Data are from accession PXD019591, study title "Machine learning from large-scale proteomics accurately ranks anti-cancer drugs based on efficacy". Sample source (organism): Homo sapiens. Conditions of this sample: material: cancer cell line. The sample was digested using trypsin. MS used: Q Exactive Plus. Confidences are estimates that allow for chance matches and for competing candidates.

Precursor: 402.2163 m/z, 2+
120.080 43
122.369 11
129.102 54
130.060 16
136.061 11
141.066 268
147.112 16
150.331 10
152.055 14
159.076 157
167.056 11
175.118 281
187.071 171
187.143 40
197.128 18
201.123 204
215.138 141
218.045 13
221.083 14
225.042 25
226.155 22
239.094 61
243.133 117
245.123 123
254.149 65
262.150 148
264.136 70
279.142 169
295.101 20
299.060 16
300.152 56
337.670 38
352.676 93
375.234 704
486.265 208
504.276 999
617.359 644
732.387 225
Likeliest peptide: ADIELSR
Est. probability: 85%
Other candidates: ADIEISR (confidence 15%)
Mass alone cannot separate the I and L versions.
Monoisotopic mass: 802.4185 Da | Precursor error: -0.5 ppm | Explained intensity: 79%
Peak identities, taking the likeliest candidate: 159.076 (a2), 175.118 (y1), 187.071 (b2), 201.123 (internal LS), 215.138 (internal IE-CO), 243.133 (internal IE), 245.123 (y2-NH3), 262.150 (y2), 300.152 (b3), 375.234 (y3), 486.265 (y4-H2O), 504.276 (y4), 617.359 (y5), 732.387 (y6)